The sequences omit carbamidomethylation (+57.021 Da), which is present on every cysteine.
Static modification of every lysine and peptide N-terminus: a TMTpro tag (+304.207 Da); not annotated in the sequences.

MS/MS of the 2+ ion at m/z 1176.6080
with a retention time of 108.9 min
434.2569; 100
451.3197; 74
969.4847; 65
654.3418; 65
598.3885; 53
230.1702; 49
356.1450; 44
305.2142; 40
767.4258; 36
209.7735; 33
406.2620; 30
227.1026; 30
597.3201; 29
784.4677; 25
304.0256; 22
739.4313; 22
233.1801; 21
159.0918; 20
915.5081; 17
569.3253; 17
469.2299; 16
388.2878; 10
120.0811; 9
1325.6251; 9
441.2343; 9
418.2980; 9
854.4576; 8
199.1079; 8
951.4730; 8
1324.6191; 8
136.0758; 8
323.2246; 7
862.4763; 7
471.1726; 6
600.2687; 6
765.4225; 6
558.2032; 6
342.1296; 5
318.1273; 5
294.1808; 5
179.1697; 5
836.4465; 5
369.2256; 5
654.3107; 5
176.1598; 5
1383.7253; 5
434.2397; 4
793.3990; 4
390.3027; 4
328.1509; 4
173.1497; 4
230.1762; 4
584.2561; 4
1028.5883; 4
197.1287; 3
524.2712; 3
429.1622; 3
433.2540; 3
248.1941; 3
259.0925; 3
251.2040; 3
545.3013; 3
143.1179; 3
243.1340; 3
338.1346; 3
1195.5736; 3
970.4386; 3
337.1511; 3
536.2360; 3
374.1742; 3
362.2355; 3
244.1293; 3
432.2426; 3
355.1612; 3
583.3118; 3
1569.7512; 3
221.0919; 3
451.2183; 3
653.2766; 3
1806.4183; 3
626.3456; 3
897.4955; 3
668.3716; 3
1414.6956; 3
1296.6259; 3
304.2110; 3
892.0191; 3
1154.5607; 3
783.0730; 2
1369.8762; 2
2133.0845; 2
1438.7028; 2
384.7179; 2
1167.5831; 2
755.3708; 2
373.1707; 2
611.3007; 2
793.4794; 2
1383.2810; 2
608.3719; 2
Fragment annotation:
- y1 +K, 451.3197
- y2 +F, 598.3885
- y3 +W, 784.4677
- y4 +M, 915.5081
- y5 +I, 1028.5883
- y8 +PEE, 1383.7253
- y10++ +SD, 793.3990
- b1 +E, 434.2569
- b2 +Y, 597.3201
- b3 +G, 654.3418
- b4 +I, 767.4258
- b5 +S, 854.4576
- b6 +D, 969.4847
- b8 +PE, 1195.5736
- b9 +E, 1324.6191
- y4-H2O, 897.4955
- b5-H2O, 836.4465
- b6-H2O, 951.4730
- a1, 406.2620
- a2, 569.3253
- a3, 626.3456
- a4, 739.4313
- a8, 1167.5831
- a9, 1296.6259
- PE-CO internal, 199.1079
- YG internal, 221.0919
- PE internal, 227.1026
- EI internal, 243.1340
- EE internal, 259.0925
- MW internal, 318.1273
- PEE-H2O internal, 338.1346
- DPE internal, 342.1296
- PEE internal, 356.1450
- GISD internal, 373.1707
- EIM internal, 374.1742
- SDPE internal, 429.1622
- PEEI internal, 469.2299
- DPEE internal, 471.1726
- PEEIM internal, 600.2687
- immonium F, 120.0811
- immonium Y, 136.0758
- immonium W, 159.0918
- cleaved tag, 305.2142
- b9 isotope, 1325.6251
Candidate: EYGISDPEEIMWFK 0.99
PTMs: only the fixed ones; Calculated mass: 2351.2005 Da; Mass error: +0.4 ppm; Explained intensity: 72%; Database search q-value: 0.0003; Observed mass: 2351.201 Da

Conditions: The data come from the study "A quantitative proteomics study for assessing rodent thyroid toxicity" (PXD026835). Biological source: Rattus norvegicus. The digest was prepared with trypsin. The instrument in this experiment was Q Exactive HF; ions were fragmented by HCD.